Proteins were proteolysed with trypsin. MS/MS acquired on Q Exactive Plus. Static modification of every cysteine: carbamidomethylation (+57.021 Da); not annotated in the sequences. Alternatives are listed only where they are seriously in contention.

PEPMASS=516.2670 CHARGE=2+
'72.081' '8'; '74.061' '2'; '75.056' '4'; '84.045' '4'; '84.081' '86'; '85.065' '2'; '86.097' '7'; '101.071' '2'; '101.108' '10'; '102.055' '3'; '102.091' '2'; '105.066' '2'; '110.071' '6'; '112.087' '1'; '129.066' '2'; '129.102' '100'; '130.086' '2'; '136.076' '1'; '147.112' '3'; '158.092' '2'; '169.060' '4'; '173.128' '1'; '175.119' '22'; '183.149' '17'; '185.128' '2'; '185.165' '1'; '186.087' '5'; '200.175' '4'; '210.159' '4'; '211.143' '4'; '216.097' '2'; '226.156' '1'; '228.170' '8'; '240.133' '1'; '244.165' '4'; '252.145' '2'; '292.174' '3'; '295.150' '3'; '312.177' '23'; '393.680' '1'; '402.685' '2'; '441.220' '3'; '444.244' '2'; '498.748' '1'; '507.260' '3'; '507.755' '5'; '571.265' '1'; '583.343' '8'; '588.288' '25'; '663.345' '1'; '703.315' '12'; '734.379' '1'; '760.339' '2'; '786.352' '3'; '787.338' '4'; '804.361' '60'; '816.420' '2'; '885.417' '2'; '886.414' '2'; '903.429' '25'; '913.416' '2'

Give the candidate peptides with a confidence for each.
KVTDFEHR, near certain

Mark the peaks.
  72.081 imm. V
  74.061 imm. T
  84.045 imm. E-H2O
  84.081 imm. K-NH3
  101.108 a1
  102.055 imm. E
  110.071 imm. H
  112.087 imm. R-NH3
  158.092 y1-NH3
  175.119 y1
  200.175 a2
  210.159 b2-H2O
  211.143 b2-NH3
  228.170 b2
  295.150 y2-NH3
  312.177 y2
  393.680 y6-H2O++
  402.685 y6++
  441.220 y3
  444.244 b4
  507.260 p-H2O++
  507.755 p-NH3++
  571.265 y4-NH3
  588.288 y4
  703.315 y5
  786.352 y6-H2O
  787.338 y6-NH3
  804.361 y6
  885.417 y7-H2O
  886.414 y7-H2O 13C
  903.429 y7

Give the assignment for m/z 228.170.
That's b2 at m/z 228.170, in other words the first 2 residues (KV), charge 1+.